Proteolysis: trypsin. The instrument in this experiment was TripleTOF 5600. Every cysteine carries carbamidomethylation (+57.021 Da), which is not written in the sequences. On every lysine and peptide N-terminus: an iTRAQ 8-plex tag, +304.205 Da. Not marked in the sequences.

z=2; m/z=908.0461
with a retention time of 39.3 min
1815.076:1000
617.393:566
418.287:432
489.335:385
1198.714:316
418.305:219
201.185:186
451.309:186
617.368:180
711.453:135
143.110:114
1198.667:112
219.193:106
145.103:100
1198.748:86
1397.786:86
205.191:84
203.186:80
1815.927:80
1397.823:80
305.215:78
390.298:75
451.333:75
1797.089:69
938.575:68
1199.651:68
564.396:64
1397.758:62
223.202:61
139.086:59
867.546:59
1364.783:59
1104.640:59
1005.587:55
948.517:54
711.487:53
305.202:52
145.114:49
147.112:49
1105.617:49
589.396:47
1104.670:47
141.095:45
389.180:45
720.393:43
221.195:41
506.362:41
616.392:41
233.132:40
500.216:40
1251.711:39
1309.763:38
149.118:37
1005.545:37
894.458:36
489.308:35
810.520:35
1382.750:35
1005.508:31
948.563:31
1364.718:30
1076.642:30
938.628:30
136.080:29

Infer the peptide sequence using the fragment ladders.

Neutral mass 1814.078 Da (precursor m/z 908.0461, 2+).

y series, read from the C-terminus, beginning at water plus a proton (19.018):
y2 564.396: +545.378 = a gap (could be K(+304.21) + L/I, in either order)
y? 867.546: +303.150 = a gap (could be F + R, or M(+15.99) + R, in either order)
y? 1198.714: +331.168 = a gap that this step does not resolve
y? 1397.823: +199.109 = a gap (could be A + Q, in either order)
Delta (MH+ - last y): 417.26 = L/I with the terminal +304.21

b series, N-terminal residue first, counted from a proton (1.007):
b2 489.335: +488.328 = a gap (could be A + L/I, after taking off the terminal +304.21, in either order)
b3 617.393: +128.058 = Q
b? 948.563: +331.170 = a gap that this step does not resolve
b? 1005.587: +57.024 = G
b? 1104.640: +99.053 = V
b? 1251.711: +147.071 = F
b? 1364.783: +113.072 = L/I
Step from the last b ion to MH+ less water: 432.29 = K(+304.21)

From b 489.335, y 1397.823 and the neutral mass: 71.07 = A

Reading, N- to C-terminus: LAQ{331.170}GVFLK (unresolved stretches are given as masses). I and L are not distinguished.

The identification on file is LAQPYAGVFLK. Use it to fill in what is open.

331.170: PYA, 331.153 by calculation
Its calculated mass is 1814.092 Da, and the precursor gives 1814.078.

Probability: 99%
Peak assignments:
564.396	y2
867.546	y5
1198.714	y8
1397.823	y10
489.335	b2
617.393	b3
948.563	b6
1005.587	b7
1104.640	b8
1251.711	b9
1364.783	b10
1309.763	y9-NH3
390.298	a1
589.396	a3
1076.642	a8
389.180	int. QPY
305.215	tag ion